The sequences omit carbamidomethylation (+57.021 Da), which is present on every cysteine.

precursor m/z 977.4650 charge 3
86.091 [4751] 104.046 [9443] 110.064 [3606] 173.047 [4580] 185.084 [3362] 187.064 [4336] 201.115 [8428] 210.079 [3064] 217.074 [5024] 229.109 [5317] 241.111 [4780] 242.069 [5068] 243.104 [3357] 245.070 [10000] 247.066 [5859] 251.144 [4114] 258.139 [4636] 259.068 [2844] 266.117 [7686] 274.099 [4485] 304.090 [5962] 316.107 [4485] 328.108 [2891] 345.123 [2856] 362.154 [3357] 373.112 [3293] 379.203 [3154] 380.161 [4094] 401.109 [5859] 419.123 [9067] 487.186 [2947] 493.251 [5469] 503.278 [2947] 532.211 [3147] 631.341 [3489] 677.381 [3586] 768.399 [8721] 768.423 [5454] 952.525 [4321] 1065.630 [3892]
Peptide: N(+0.98)GMDLADEVGDETTGDMLLAIHQNIEK (probable)
Formula: C121H196N32O48S2; Calculated mass: 2929.3321 Da; Mass error: +14.0 ppm; Cleavages seen: 7 of 26; Protein match: General stress protein 20U (dps, P80879); Organism: Bacillus subtilis
Assignments:
503.278,y4
631.341,y5
768.399,y6
952.525,y8
304.090,b3
419.123,b4
532.211,b5
401.109,b4-18
493.251,int IHQN

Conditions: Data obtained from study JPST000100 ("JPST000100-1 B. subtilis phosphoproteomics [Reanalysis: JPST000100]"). Species of origin: Bacillus subtilis. The sample: extract: phosphopeptide enrichment. The enzyme used for digestion was trypsin. Tandem mass spectra were obtained on TripleTOF 5600.